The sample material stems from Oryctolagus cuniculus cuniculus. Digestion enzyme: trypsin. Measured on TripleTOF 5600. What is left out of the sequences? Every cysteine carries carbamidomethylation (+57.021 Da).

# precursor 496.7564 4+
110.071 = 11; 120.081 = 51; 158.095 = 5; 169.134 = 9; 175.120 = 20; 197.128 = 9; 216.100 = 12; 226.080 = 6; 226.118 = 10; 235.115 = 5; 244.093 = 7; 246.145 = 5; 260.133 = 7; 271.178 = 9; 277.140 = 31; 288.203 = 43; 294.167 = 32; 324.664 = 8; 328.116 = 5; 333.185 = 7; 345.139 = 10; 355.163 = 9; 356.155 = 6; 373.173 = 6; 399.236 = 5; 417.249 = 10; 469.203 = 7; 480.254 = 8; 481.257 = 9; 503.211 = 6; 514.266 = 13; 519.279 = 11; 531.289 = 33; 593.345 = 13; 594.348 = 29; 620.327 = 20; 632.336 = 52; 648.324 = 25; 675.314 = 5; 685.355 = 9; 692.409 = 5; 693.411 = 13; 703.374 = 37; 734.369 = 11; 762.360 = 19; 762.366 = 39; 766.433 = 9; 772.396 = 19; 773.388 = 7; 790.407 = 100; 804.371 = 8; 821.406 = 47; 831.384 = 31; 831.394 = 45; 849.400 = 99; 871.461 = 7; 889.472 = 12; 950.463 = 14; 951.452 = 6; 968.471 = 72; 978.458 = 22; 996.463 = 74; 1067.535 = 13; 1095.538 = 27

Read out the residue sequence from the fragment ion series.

For the precursor at m/z 496.7564 in charge state 4+, the neutral mass is 1982.996 Da.

y series, read from the C-terminus, starting from water plus a proton (19.018):
y1 175.120: +156.102 = R
y2 288.203: +113.083 = L/I
y3 417.249: +129.046 = E
y4 531.289: +114.040 = N
y5 632.336: +101.047 = T
y6 703.374: +71.038 = A
y7 790.407: +87.033 = S
y8 889.472: +99.065 = V
Spacing between the final y ion and MH+: 1094.53 = an unassigned stretch

b ions in order from the N-terminus, measured from a proton (1.007):
b2 294.167: +293.160 = a gap, perhaps H + R
b4 519.279: +225.112 = a gap, perhaps P + Q
b5 648.324: +129.045 = E
b6 762.366: +114.042 = N
b7 849.400: +87.034 = S
b8 996.463: +147.063 = F
b9 1095.538: +99.075 = V

So far the sequence reads <293.160><225.112>ENSFVVSATNELR, with masses in place of the unread parts. L = Leu or Ile.

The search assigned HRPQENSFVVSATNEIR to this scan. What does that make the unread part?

293.160: HR, 293.160 by calculation
225.112: PQ, 225.111 by calculation
Peptide mass: 1982.992 Da (calculated).

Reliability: almost certain
Peak assignments: 110.071 -> imm. H; 120.081 -> imm. F; 158.095 -> y1-NH3+; 175.120 -> y1+; 216.100 -> int. TN; 226.080 -> int. EN-H2O; 226.118 -> int. PQ; 244.093 -> int. EN; 271.178 -> y2-NH3+; 277.140 -> b2-NH3+; 288.203 -> y2+; 294.167 -> b2+; 324.664 -> b5++; 345.139 -> int. TNE; 355.163 -> int. PQE; 373.173 -> b6-NH3++; 399.236 -> y3-H2O+; 417.249 -> y3+; 469.203 -> int. PQEN; 514.266 -> y4-NH3+; 519.279 -> b4+; 531.289 -> y4+; 620.327 -> a5+; 632.336 -> y5+; 648.324 -> b5+; 685.355 -> y6-H2O+; 703.374 -> y6+; 734.369 -> a6+; 762.366 -> b6+; 772.396 -> y7-H2O+; 773.388 -> y7-NH3+; 790.407 -> y7+; 821.406 -> a7+; 831.384 -> b7-H2O+; 849.400 -> b7+; 871.461 -> y8-H2O+; 889.472 -> y8+; 968.471 -> a8+; 978.458 -> b8-H2O+; 996.463 -> b8+; 1067.535 -> a9+; 1095.538 -> b9+